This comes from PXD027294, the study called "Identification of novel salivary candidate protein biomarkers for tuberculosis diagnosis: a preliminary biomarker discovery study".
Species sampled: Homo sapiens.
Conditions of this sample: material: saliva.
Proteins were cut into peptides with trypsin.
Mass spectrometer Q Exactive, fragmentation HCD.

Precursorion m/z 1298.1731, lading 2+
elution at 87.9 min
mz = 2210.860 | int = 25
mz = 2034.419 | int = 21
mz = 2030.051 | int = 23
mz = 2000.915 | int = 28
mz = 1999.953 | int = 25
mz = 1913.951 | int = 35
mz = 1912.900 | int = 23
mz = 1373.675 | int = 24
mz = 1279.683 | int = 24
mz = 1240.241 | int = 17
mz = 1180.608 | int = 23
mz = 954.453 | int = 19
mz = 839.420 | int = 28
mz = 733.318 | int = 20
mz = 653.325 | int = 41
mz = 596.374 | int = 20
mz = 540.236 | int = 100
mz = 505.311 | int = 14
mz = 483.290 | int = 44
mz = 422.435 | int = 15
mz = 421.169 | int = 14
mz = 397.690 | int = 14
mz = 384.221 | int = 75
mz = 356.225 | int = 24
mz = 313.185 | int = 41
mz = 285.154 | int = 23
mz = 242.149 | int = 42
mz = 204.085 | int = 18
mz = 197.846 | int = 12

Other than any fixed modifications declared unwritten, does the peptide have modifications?
No reportable modification.

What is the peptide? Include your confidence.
{"AAVAAVLSPEEFMVLLDSVLPESAH": "very high"}

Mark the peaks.
b3 242.149, b4 313.185, a5 356.225, b5 384.221, b6 483.290, y5 540.236, b7 596.374, y6 653.325, int. PEEFMV 733.318, y8 839.420, y9 954.453, y11 1180.608, y12 1279.683, y18 1999.953

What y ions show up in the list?
y5, y6, y8, y9, y11, y12 and y18.

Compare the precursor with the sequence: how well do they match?
Compared with the calculated m/z (1298.1724), the error amounts to +0.6 ppm.

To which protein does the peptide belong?
BPI fold-containing family B member 1 (BPIFB1, Q8TDL5), residues 291 to 315.

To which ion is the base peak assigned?
The peak at m/z 540.236 is the ion y5, which here means the last 5 residues (PESAH), charge 1+.